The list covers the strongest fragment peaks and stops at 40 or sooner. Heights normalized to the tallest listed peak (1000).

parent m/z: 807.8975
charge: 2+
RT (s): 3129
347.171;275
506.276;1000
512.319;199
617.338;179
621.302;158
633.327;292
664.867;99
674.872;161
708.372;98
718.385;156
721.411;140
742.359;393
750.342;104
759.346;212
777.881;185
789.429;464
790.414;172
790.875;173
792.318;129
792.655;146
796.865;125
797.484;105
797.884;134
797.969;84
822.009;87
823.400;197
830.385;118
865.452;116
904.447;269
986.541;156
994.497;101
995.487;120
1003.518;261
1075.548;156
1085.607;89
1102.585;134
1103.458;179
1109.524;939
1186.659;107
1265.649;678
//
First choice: IRLEHSQ(deam)EDLSMR
Chance of being right: 65%
Close rivals: n/a
What each peak is: y4 506.28, b4 512.32, y5 621.30, y12-H2O^2 742.36, y6 750.34, b7 865.45, b8 994.50, b9 1109.52

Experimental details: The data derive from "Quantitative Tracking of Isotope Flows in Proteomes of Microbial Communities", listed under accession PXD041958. Recorded for this sample: organism: acid mine drainage microbial community; material: biofilm; time: time point 0; setting: laboratory bioreactor, 40 °C, aerobic. The proteins had been digested by trypsin. Instrument = LTQ Orbitrap Velos; fragmentation = CID.